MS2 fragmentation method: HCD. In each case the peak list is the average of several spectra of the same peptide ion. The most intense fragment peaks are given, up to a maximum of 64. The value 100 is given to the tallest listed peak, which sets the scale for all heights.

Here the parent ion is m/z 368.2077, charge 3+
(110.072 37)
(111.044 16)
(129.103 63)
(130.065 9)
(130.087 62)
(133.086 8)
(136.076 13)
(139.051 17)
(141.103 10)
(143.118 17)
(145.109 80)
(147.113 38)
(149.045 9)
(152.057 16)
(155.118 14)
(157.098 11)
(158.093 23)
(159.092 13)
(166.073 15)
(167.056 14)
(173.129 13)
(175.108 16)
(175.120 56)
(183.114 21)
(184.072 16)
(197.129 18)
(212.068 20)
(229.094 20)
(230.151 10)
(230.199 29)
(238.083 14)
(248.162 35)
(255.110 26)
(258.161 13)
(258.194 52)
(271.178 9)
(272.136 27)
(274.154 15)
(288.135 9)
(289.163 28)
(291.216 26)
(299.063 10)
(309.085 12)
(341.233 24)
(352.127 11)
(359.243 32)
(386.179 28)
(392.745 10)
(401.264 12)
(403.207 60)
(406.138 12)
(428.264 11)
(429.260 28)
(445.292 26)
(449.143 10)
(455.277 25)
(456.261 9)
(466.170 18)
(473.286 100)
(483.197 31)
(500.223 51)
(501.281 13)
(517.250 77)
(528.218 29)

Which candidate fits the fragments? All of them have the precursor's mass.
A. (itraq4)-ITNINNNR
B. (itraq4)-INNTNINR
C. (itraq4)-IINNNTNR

A ((itraq4)-ITNINNNR). Per candidate, the matched b and y ions number 7 for A, 3 for B and 3 for C.

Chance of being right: 99%
Ion assignments:
145.109 whole tag
158.093 y1-NH3
175.120 y1
229.094 NN internal
230.199 a1
258.194 b1
272.136 y2-NH3
289.163 y2
341.233 b2-H2O
359.243 b2
386.179 y3-NH3
403.207 y3
445.292 a3
455.277 b3-H2O
456.261 b3-NH3
473.286 b3
500.223 y4-NH3
517.250 y4